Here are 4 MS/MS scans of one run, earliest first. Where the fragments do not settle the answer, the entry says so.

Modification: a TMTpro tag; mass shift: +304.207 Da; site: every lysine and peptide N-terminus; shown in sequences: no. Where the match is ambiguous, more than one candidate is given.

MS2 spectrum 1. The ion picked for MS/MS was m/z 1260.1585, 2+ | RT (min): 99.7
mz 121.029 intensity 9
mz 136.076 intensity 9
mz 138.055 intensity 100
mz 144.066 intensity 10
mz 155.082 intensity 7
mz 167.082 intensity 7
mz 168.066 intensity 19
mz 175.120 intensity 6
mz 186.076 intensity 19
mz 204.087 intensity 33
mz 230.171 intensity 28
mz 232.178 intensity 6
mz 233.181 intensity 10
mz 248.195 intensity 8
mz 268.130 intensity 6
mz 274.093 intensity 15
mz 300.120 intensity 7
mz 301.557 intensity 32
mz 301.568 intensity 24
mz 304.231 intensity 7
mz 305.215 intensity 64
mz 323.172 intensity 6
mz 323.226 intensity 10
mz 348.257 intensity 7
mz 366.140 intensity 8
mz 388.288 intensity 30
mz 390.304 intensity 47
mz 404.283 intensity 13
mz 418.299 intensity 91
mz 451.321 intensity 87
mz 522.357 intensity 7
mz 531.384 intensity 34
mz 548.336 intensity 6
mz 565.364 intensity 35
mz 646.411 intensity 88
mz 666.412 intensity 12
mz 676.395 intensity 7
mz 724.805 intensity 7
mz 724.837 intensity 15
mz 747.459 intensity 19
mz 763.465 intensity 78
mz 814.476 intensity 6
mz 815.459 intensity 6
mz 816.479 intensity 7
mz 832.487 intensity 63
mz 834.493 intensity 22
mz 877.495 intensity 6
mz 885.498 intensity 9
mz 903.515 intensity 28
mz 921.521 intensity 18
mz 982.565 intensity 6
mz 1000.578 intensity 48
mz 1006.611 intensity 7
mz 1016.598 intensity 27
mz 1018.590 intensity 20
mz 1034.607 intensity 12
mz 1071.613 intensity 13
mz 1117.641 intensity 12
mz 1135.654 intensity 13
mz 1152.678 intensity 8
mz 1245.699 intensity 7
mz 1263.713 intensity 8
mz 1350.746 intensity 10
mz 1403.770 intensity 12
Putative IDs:
#1 ILDTSSLTQSAPAS[+79.9663]PTNK - high
Explained peaks:
mz 121.029 intensity 9 <?>
mz 136.076 intensity 9 <?>
mz 138.055 intensity 100 <?>
mz 144.066 intensity 10 <?>
mz 155.082 intensity 7 <?>
mz 167.082 intensity 7 <?>
mz 168.066 intensity 19 <?>
mz 175.120 intensity 6 <?>
mz 186.076 intensity 19 <?>
mz 204.087 intensity 33 <?>
mz 230.171 intensity 28 <?>
mz 232.178 intensity 6 <?>
mz 233.181 intensity 10 <?>
mz 248.195 intensity 8 <?>
mz 268.130 intensity 6 <?>
mz 274.093 intensity 15 <?>
mz 300.120 intensity 7 <?>
mz 301.557 intensity 32 <?>
mz 301.568 intensity 24 <?>
mz 304.231 intensity 7 <?>
mz 305.215 intensity 64 <intact tag>
mz 323.172 intensity 6 <?>
mz 323.226 intensity 10 <?>
mz 348.257 intensity 7 <?>
mz 366.140 intensity 8 <?>
mz 388.288 intensity 30 <?>
mz 390.304 intensity 47 <a1>
mz 404.283 intensity 13 <?>
mz 418.299 intensity 91 <b1>
mz 451.321 intensity 87 <y1>
mz 522.357 intensity 7 <?>
mz 531.384 intensity 34 <b2>
mz 548.336 intensity 6 <y2-NH3>
mz 565.364 intensity 35 <y2>
mz 646.411 intensity 88 <b3>
mz 666.412 intensity 12 <y3>
mz 676.395 intensity 7 <?>
mz 724.805 intensity 7 <?>
mz 724.837 intensity 15 <?>
mz 747.459 intensity 19 <b4>
mz 763.465 intensity 78 <y4>
mz 814.476 intensity 6 <?>
mz 815.459 intensity 6 <?>
mz 816.479 intensity 7 <b5-H2O>
mz 832.487 intensity 63 <y5-H3PO4>
mz 834.493 intensity 22 <b5>
mz 877.495 intensity 6 <?>
mz 885.498 intensity 9 <?>
mz 903.515 intensity 28 <b6-H2O>
mz 921.521 intensity 18 <b6>
mz 982.565 intensity 6 <?>
mz 1000.578 intensity 48 <y7-H3PO4>
mz 1006.611 intensity 7 <a7>
mz 1016.598 intensity 27 <b7-H2O>
mz 1018.590 intensity 20 <?>
mz 1034.607 intensity 12 <b7>
mz 1071.613 intensity 13 <y8-H3PO4>
mz 1117.641 intensity 12 <b8-H2O>
mz 1135.654 intensity 13 <b8>
mz 1152.678 intensity 8 <?>
mz 1245.699 intensity 7 <b9-H2O>
mz 1263.713 intensity 8 <b9>
mz 1350.746 intensity 10 <b10>
mz 1403.770 intensity 12 <b11-H2O>

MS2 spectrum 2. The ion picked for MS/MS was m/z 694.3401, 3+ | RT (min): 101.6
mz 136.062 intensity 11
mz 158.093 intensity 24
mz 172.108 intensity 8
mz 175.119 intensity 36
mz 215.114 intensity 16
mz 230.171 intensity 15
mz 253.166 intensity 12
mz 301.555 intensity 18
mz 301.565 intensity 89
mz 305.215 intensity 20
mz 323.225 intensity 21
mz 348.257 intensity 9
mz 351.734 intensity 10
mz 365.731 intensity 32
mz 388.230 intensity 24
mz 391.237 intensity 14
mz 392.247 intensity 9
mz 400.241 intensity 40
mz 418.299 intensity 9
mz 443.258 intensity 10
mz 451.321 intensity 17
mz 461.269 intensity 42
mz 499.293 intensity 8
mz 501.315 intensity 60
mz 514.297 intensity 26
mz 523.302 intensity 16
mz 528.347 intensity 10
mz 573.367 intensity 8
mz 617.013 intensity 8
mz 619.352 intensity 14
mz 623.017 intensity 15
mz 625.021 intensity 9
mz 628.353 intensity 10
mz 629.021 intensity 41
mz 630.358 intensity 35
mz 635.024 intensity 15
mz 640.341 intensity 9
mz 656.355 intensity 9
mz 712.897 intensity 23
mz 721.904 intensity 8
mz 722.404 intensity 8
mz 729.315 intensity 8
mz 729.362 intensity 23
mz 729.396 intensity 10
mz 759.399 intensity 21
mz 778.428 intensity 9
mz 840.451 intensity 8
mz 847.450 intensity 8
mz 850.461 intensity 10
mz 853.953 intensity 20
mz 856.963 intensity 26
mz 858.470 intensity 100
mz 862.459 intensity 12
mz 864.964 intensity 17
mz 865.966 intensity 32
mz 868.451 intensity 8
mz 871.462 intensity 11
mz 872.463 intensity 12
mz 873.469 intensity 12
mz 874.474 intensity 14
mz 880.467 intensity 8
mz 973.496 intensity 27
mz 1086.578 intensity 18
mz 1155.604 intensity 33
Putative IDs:
#1 SS[+79.9663]IRS[+79.9663]IDVEELGVGR - very high
Explained peaks:
mz 136.062 intensity 11 <?>
mz 158.093 intensity 24 <y1-NH3>
mz 172.108 intensity 8 <?>
mz 175.119 intensity 36 <y1>
mz 215.114 intensity 16 <y2-NH3>
mz 230.171 intensity 15 <?>
mz 253.166 intensity 12 <?>
mz 301.555 intensity 18 <?>
mz 301.565 intensity 89 <?>
mz 305.215 intensity 20 <intact tag>
mz 323.225 intensity 21 <?>
mz 348.257 intensity 9 <?>
mz 351.734 intensity 10 <?>
mz 365.731 intensity 32 <b4-H3PO4++>
mz 388.230 intensity 24 <y4>
mz 391.237 intensity 14 <?>
mz 392.247 intensity 9 <b1>
mz 400.241 intensity 40 <?>
mz 418.299 intensity 9 <?>
mz 443.258 intensity 10 <?>
mz 451.321 intensity 17 <?>
mz 461.269 intensity 42 <b2-H3PO4>
mz 499.293 intensity 8 <?>
mz 501.315 intensity 60 <y5>
mz 514.297 intensity 26 <?>
mz 523.302 intensity 16 <?>
mz 528.347 intensity 10 <?>
mz 573.367 intensity 8 <?>
mz 617.013 intensity 8 <?>
mz 619.352 intensity 14 <?>
mz 623.017 intensity 15 <?>
mz 625.021 intensity 9 <?>
mz 628.353 intensity 10 <?>
mz 629.021 intensity 41 <?>
mz 630.358 intensity 35 <y6>
mz 635.024 intensity 15 <?>
mz 640.341 intensity 9 <?>
mz 656.355 intensity 9 <y12-H3PO4++>
mz 712.897 intensity 23 <y13-H3PO4++>
mz 721.904 intensity 8 <?>
mz 722.404 intensity 8 <?>
mz 729.315 intensity 8 <?>
mz 729.362 intensity 23 <?>
mz 729.396 intensity 10 <?>
mz 759.399 intensity 21 <y7>
mz 778.428 intensity 9 <?>
mz 840.451 intensity 8 <y8-H2O>
mz 847.450 intensity 8 <?>
mz 850.461 intensity 10 <?>
mz 853.953 intensity 20 <?>
mz 856.963 intensity 26 <?>
mz 858.470 intensity 100 <y8>
mz 862.459 intensity 12 <?>
mz 864.964 intensity 17 <?>
mz 865.966 intensity 32 <?>
mz 868.451 intensity 8 <?>
mz 871.462 intensity 11 <?>
mz 872.463 intensity 12 <?>
mz 873.469 intensity 12 <?>
mz 874.474 intensity 14 <?>
mz 880.467 intensity 8 <?>
mz 973.496 intensity 27 <y9>
mz 1086.578 intensity 18 <y10>
mz 1155.604 intensity 33 <y11-H3PO4>

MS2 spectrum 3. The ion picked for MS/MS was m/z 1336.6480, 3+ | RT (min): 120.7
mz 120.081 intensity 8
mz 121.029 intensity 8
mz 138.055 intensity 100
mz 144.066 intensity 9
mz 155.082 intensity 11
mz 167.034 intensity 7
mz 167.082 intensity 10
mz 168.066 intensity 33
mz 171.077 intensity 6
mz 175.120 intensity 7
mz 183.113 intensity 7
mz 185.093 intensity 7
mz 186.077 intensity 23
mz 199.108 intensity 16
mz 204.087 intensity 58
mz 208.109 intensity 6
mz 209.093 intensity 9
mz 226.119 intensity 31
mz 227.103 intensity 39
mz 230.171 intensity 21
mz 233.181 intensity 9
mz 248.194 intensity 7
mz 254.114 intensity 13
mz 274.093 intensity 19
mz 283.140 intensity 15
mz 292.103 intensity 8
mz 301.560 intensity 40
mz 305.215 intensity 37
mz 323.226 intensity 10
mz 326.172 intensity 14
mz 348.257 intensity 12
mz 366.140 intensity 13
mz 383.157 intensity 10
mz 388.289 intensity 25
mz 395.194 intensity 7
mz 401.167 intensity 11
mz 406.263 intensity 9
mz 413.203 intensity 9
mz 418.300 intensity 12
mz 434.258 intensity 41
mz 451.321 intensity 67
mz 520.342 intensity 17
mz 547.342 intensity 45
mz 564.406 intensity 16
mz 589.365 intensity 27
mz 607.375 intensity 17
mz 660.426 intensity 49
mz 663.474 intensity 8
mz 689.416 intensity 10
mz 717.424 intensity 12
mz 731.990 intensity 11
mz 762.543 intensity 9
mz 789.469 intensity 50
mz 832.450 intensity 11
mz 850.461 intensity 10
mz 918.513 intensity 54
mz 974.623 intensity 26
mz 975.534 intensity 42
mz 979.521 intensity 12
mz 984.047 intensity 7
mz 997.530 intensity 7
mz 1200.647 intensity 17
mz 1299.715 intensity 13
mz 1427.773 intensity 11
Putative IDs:
#1 ELLEEGPQVQPSSEPEVSSTQEDLFDQSS[+79.9663]K - high
#2 ELLEEGPQVQPSSEPEVSSTQEDLFDQS[+79.9663]SK - very low
The site of the modification is ambiguous.
Explained peaks under the best match:
mz 120.081 intensity 8 <immonium F>
mz 121.029 intensity 8 <?>
mz 138.055 intensity 100 <?>
mz 144.066 intensity 9 <?>
mz 155.082 intensity 11 <?>
mz 167.034 intensity 7 <?>
mz 167.082 intensity 10 <?>
mz 168.066 intensity 33 <?>
mz 171.077 intensity 6 <?>
mz 175.120 intensity 7 <?>
mz 183.113 intensity 7 <?>
mz 185.093 intensity 7 <?>
mz 186.077 intensity 23 <?>
mz 199.108 intensity 16 <?>
mz 204.087 intensity 58 <?>
mz 208.109 intensity 6 <?>
mz 209.093 intensity 9 <?>
mz 226.119 intensity 31 <?>
mz 227.103 intensity 39 <?>
mz 230.171 intensity 21 <?>
mz 233.181 intensity 9 <?>
mz 248.194 intensity 7 <?>
mz 254.114 intensity 13 <?>
mz 274.093 intensity 19 <?>
mz 283.140 intensity 15 <int(GPQ)>
mz 292.103 intensity 8 <?>
mz 301.560 intensity 40 <?>
mz 305.215 intensity 37 <intact tag>
mz 323.226 intensity 10 <?>
mz 326.172 intensity 14 <int(PEV)>
mz 348.257 intensity 12 <?>
mz 366.140 intensity 13 <?>
mz 383.157 intensity 10 <?>
mz 388.289 intensity 25 <?>
mz 395.194 intensity 7 <?>
mz 401.167 intensity 11 <int(PSSE)>
mz 406.263 intensity 9 <a1>
mz 413.203 intensity 9 <int(PEVS)>
mz 418.300 intensity 12 <?>
mz 434.258 intensity 41 <b1>
mz 451.321 intensity 67 <y1>
mz 520.342 intensity 17 <y2-H3PO4>
mz 547.342 intensity 45 <b2>
mz 564.406 intensity 16 <?>
mz 589.365 intensity 27 <?>
mz 607.375 intensity 17 <y3-H3PO4>
mz 660.426 intensity 49 <b3>
mz 663.474 intensity 8 <?>
mz 689.416 intensity 10 <?>
mz 717.424 intensity 12 <?>
mz 731.990 intensity 11 <?>
mz 762.543 intensity 9 <?>
mz 789.469 intensity 50 <b4>
mz 832.450 intensity 11 <?>
mz 850.461 intensity 10 <y5-H3PO4>
mz 918.513 intensity 54 <b5>
mz 974.623 intensity 26 <?>
mz 975.534 intensity 42 <b6>
mz 979.521 intensity 12 <?>
mz 984.047 intensity 7 <?>
mz 997.530 intensity 7 <y6-H3PO4>
mz 1200.647 intensity 17 <b8>
mz 1299.715 intensity 13 <b9>
mz 1427.773 intensity 11 <b10>

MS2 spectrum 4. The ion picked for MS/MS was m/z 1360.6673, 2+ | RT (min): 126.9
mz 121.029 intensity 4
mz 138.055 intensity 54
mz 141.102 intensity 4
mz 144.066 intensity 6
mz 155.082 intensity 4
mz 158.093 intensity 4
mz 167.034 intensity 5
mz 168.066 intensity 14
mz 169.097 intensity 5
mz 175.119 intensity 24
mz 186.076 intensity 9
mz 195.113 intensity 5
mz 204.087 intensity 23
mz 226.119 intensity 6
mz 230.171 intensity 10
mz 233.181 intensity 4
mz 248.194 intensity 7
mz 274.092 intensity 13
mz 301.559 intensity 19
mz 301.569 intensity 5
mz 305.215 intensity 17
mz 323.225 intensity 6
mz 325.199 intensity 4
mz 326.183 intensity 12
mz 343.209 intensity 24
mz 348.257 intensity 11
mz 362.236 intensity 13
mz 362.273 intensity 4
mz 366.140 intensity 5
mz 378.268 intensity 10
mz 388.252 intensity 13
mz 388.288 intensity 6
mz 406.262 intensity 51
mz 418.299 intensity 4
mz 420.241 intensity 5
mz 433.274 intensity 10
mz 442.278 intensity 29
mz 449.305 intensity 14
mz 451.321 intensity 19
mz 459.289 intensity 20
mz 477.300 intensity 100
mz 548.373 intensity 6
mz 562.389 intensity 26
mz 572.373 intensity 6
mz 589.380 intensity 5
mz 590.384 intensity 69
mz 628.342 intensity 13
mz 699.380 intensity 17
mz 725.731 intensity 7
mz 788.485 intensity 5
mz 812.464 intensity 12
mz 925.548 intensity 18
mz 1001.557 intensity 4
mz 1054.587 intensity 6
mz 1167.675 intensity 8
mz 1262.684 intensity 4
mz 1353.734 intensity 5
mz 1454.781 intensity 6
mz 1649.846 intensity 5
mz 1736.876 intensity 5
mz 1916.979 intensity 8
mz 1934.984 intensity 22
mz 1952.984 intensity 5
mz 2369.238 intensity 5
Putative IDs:
#1 TALPTS[+79.9663]GSS[+79.9663]TGELELLAGEVPAR - low
#2 TALPTSGS[+79.9663]S[+79.9663]TGELELLAGEVPAR - very low
The site of the modification is ambiguous.
Explained peaks under the best match:
mz 121.029 intensity 4 <?>
mz 138.055 intensity 54 <?>
mz 141.102 intensity 4 <int(PA-CO)>
mz 144.066 intensity 6 <?>
mz 155.082 intensity 4 <?>
mz 158.093 intensity 4 <y1-NH3>
mz 167.034 intensity 5 <?>
mz 168.066 intensity 14 <?>
mz 169.097 intensity 5 <int(PA)>
mz 175.119 intensity 24 <y1>
mz 186.076 intensity 9 <?>
mz 195.113 intensity 5 <?>
mz 204.087 intensity 23 <?>
mz 226.119 intensity 6 <?>
mz 230.171 intensity 10 <?>
mz 233.181 intensity 4 <?>
mz 248.194 intensity 7 <?>
mz 274.092 intensity 13 <?>
mz 301.559 intensity 19 <?>
mz 301.569 intensity 5 <?>
mz 305.215 intensity 17 <intact tag>
mz 323.225 intensity 6 <?>
mz 325.199 intensity 4 <y3-H2O>
mz 326.183 intensity 12 <y3-NH3>
mz 343.209 intensity 24 <y3>
mz 348.257 intensity 11 <?>
mz 362.236 intensity 13 <?>
mz 362.273 intensity 4 <?>
mz 366.140 intensity 5 <?>
mz 378.268 intensity 10 <a1>
mz 388.252 intensity 13 <?>
mz 388.288 intensity 6 <?>
mz 406.262 intensity 51 <b1>
mz 418.299 intensity 4 <?>
mz 420.241 intensity 5 <?>
mz 433.274 intensity 10 <?>
mz 442.278 intensity 29 <y4>
mz 449.305 intensity 14 <a2>
mz 451.321 intensity 19 <?>
mz 459.289 intensity 20 <b2-H2O>
mz 477.300 intensity 100 <b2>
mz 548.373 intensity 6 <?>
mz 562.389 intensity 26 <a3>
mz 572.373 intensity 6 <b3-H2O>
mz 589.380 intensity 5 <?>
mz 590.384 intensity 69 <b3>
mz 628.342 intensity 13 <y6>
mz 699.380 intensity 17 <y7>
mz 725.731 intensity 7 <?>
mz 788.485 intensity 5 <b5>
mz 812.464 intensity 12 <y8>
mz 925.548 intensity 18 <y9>
mz 1001.557 intensity 4 <b8-H3PO4>
mz 1054.587 intensity 6 <y10>
mz 1167.675 intensity 8 <y11>
mz 1262.684 intensity 4 <?>
mz 1353.734 intensity 5 <y13>
mz 1454.781 intensity 6 <y14>
mz 1649.846 intensity 5 <?>
mz 1736.876 intensity 5 <?>
mz 1916.979 intensity 8 <?>
mz 1934.984 intensity 22 <?>
mz 1952.984 intensity 5 <?>
mz 2369.238 intensity 5 <?>

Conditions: Sample organism: Mus musculus. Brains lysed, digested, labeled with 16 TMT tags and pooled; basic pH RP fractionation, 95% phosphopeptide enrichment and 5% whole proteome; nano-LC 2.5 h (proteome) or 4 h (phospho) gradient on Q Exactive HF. Sample details: material: brain. Enzyme used for proteolysis: trypsin. Precursors were fragmented using HCD; instrument: Q Exactive HF.